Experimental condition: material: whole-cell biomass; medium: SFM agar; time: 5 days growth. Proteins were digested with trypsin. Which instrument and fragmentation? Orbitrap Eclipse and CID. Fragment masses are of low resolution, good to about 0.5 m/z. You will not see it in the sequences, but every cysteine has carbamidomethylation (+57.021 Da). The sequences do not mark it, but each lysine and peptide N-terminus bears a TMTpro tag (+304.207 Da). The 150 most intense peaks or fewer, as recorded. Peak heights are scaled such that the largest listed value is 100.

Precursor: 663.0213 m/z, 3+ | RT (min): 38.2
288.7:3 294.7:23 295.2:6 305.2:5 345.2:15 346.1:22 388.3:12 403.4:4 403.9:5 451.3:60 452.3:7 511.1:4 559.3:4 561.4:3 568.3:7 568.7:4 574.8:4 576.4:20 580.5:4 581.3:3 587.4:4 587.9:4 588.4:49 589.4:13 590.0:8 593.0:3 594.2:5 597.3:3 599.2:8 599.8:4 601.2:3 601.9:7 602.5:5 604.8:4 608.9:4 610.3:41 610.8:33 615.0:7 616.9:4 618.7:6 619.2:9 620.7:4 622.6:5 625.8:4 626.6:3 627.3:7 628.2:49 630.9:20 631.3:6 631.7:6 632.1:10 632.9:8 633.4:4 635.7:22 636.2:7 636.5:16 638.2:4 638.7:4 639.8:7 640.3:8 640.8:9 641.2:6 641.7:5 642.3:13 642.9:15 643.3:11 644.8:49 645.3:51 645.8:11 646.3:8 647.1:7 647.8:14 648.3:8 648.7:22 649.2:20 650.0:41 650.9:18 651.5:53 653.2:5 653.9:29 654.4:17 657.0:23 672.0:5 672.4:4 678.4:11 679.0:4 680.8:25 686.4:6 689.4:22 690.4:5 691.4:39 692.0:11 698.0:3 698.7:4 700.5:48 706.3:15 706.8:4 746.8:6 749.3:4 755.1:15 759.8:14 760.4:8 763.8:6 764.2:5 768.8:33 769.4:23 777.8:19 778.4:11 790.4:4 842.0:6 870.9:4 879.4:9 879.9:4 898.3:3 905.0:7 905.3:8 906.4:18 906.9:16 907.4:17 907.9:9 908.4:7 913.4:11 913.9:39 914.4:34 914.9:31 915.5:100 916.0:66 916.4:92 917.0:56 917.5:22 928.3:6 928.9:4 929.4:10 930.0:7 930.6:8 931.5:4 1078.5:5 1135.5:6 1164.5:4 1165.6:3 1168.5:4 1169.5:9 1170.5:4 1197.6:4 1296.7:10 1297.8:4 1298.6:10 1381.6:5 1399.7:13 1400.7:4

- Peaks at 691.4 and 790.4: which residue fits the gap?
  Delta = 99.0; match: valine (V) (residue mass 99.1).

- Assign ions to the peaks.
  451.3 is y1 +K, 588.4 is y2 +H, 294.7 is y2++, 689.4 is y3 +T, 345.2 is y3++, 1197.6 is y9, 599.2 is y9++, 1296.7 is y10 +V, 648.7 is y10++, 706.3 is y11++ +D, 576.4 is b2 +RD, 691.4 is b3 +D, 790.4 is b4 +V, 1078.5 is b8, 1135.5 is b9 +G, 1298.6 is b10 +Y, 650.0 is b10++, 1399.7 is b11 +T, 700.5 is b11++, 768.8 is b12++ +H, 657.0 is prec-H2O+++, 452.3 is y1 isotope, 589.4 is y2 isotope, 690.4 is y3 isotope, 1297.8 is y10 isotope, 1400.7 is b11 isotope

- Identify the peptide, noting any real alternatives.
  1. RDDVSGSGGYTHK (99%)